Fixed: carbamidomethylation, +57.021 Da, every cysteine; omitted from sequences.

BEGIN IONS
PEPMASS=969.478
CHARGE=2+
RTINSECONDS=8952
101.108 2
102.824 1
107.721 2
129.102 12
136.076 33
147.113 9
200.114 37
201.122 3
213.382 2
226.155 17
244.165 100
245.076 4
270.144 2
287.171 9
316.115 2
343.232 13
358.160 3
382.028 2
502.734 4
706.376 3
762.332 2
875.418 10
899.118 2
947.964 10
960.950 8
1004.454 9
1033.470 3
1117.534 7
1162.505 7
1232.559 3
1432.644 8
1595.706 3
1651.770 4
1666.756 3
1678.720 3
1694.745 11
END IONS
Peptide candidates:
1. (carb)-RPCFSALELDEAYVPK | likely, 80%
Observed mass: 1936.941 Da
Peak identities: Imm-K at 101.11, y1-H2O at 129.10, Imm-Y at 136.08, y1 at 147.11, b1 at 200.11, y2-H2O at 226.16, y2 at 244.17, internal DE at 245.08, internal DEA at 316.12, y3 at 343.23, internal ELD at 358.16, b8++ at 502.73, y6 at 706.38, b6 at 762.33, b7 at 875.42, prec-NH3++ at 960.95, b8 at 1004.45, b9 at 1117.53, b10 at 1232.56, b12 at 1432.64, b13 at 1595.71

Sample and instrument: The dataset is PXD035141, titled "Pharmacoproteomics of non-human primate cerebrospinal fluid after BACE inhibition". Species of origin: Macaca mulatta. Recorded for this sample: material: cerebrospinal fluid. The proteins underwent trypsin digestion. Spectra were recorded on Q Exactive using HCD fragmentation.